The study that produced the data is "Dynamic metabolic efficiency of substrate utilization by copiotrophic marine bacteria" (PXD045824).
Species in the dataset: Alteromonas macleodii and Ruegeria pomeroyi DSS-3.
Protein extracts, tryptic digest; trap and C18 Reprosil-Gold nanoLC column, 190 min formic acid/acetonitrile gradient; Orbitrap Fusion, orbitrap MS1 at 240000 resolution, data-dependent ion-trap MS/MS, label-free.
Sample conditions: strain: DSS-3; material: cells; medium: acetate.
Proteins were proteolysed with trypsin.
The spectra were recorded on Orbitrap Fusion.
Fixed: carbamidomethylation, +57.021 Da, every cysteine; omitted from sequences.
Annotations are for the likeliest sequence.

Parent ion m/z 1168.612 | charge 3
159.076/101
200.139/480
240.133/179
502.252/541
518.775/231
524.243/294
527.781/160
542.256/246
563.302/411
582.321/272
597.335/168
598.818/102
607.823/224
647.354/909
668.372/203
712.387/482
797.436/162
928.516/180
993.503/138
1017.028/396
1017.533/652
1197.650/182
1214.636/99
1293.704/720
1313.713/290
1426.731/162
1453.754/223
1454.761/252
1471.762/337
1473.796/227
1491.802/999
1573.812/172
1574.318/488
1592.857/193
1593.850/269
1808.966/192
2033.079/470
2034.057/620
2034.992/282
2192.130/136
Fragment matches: {"502.252": "y4", "712.387": "y6", "1293.704": "y12", "647.354": "y12++", "1491.802": "y14", "1592.857": "y15", "1017.028": "y21++", "1573.812": "y34++", "159.076": "b2", "597.335": "b7", "668.372": "b8", "1214.636": "b14", "607.823": "b14++", "1313.713": "b15", "1471.762": "b17", "1473.796": "y14-H2O", "527.781": "b12-H2O++", "563.302": "b13-H2O++", "1453.754": "b17-H2O", "1454.761": "b17-NH3", "200.139": "AK internal", "240.133": "PAA internal", "582.321": "PPSATK internal", "1017.533": "y21++ isotope", "1574.318": "y34++ isotope", "1593.850": "y15 isotope"}
Match: SAAKPAAATTTTAAVSAPGAGSATPTPPSATKPLPEEK 0.90
PTMs: none
Formula: C151H251N41O54
Explained intensity: 74%
Bonds covered: 12 of 37
Source protein: LysM domain/M23/M37 peptidase (SPO2686, Q5LQ10)
Protein positions: 223-260
Measured neutral mass: 3502.814 Da
Residues whose order the peaks leave open: S1-A2, A3-K4, P5-A7, T9-A14, S16-A17, P18-A23, P25-T26, P27-K32, P33-L34, P35-K38